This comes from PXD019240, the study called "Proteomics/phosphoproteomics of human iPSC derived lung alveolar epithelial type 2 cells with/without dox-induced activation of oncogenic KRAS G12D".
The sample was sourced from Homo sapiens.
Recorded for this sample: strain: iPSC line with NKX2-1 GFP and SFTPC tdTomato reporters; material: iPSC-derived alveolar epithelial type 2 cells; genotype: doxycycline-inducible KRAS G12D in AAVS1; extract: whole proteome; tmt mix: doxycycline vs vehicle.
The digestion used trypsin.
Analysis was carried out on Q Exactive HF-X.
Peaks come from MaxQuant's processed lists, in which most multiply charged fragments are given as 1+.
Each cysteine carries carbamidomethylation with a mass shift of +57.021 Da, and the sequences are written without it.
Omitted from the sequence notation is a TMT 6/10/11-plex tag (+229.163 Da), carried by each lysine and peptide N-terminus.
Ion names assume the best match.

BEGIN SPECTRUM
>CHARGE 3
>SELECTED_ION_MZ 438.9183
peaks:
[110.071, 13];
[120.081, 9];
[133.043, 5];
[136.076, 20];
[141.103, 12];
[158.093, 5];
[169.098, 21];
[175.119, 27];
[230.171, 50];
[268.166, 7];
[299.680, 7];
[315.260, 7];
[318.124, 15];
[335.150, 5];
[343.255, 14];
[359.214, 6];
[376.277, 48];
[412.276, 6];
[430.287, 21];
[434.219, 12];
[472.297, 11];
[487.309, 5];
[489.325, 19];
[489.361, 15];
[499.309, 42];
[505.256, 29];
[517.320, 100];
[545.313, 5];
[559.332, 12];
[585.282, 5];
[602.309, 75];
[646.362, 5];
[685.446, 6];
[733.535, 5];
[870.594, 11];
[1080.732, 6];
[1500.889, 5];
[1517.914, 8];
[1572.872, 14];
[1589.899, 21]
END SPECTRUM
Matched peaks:
133.043: imm. C(cam)
141.103: internal PA-CO
158.093: y1-NH3
169.098: internal PA
175.119: y1
230.171: cleaved tag
268.166: internal VPA
315.260: a1
318.124: y2-NH3
335.150: y2
343.255: b1
412.276: b2-H2O
430.287: b2
434.219: y3
489.325: a3
499.309: b3-H2O
505.256: y4
517.320: b3
585.282: y5-NH3
602.309: y5
Call: LSSPVPAVCR
Match confidence: 99%
Runners-up: nothing close
Modified residues: only the fixed ones
Chemical formula: C54[13C]4H100N15[15N]O16S
Precursor mass error: +0.2 ppm
Matched intensity: 67%
Bond coverage: 8 of 9
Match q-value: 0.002
Organism: Homo sapiens
Precursor neutral mass: 1313.733 Da